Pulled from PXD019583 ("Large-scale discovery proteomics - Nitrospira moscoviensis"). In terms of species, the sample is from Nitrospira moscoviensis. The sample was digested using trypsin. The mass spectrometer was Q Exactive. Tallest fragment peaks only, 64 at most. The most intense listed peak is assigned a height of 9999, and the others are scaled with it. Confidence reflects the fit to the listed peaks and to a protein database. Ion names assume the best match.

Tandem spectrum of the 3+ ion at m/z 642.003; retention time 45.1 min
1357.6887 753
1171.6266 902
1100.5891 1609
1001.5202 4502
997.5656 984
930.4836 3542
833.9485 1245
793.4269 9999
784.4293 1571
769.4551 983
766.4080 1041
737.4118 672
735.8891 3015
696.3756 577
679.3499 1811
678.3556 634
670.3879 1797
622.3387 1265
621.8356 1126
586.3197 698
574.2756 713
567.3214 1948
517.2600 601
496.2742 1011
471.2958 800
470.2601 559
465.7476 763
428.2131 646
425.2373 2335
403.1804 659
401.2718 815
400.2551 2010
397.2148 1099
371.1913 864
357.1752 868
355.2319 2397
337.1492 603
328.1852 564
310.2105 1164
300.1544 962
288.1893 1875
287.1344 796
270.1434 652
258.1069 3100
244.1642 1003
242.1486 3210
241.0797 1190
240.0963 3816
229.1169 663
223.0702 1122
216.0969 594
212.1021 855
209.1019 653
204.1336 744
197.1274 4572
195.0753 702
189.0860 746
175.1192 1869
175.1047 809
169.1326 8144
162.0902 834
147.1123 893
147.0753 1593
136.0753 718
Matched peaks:
* 175.1192 = y(1) +R
* 696.3756 = y(6)
* 793.4269 = y(7) +P
* 397.2148 = y(7) 2+
* 930.4836 = y(8) +H
* 465.7476 = y(8) 2+
* 1001.5202 = y(9) +A
* 1100.5891 = y(10) +V
* 1171.6266 = y(11) +A
* 586.3197 = y(11) 2+
* 621.8356 = y(12) 2+ +A
* 833.9485 = y(16) 2+
* 258.1069 = b(2) +EQ
* 1357.6887 = b(13)
* 735.8891 = b(14) 2+ +L
* 678.3556 = y(6)-H2O
* 240.0963 = b(2)-H2O
* 241.0797 = b(2)-NH3
* 337.1492 = b(3)-H2O
* 169.1326 = internal PV-CO
* 197.1274 = internal PV
* 209.1019 = internal AH
* 229.1169 = internal LD
* 242.1486 = internal AAV
* 300.1544 = internal LDA
* 310.2105 = internal PVL
* 328.1852 = internal VLD
* 357.1752 = internal DAAV
* 371.1913 = internal LDAA
* 425.2373 = internal PVLD
* 496.2742 = internal PVLDA
* 622.3387 = y(12) 2+ 13C
Call: EQPVLDAAVAHPELAAHR
Reliability: near certain
Molecular formula: C84H134N26O26; Calculated monoisotopic mass: 1922.9963 Da; Explained intensity: 66%; Bonds covered: 11 of 17; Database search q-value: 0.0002; Protein match: Uncharacterized protein (NITMOv2_4428, A0A0K2GIL4); Position in protein: 133-150; Species: Nitrospira moscoviensis; Observed mass: 1922.987 Da
Probable co-eluting peptide: STVDLVAQAPVGK, charge 2, m/z 642.86; its peaks: y(1) 147.1123, b(2) 189.0860, y(2) 204.1336, y(4) 400.2551, b(4) 403.1804, y(7) 670.3879, y(8) 769.4551, y(10) 997.5656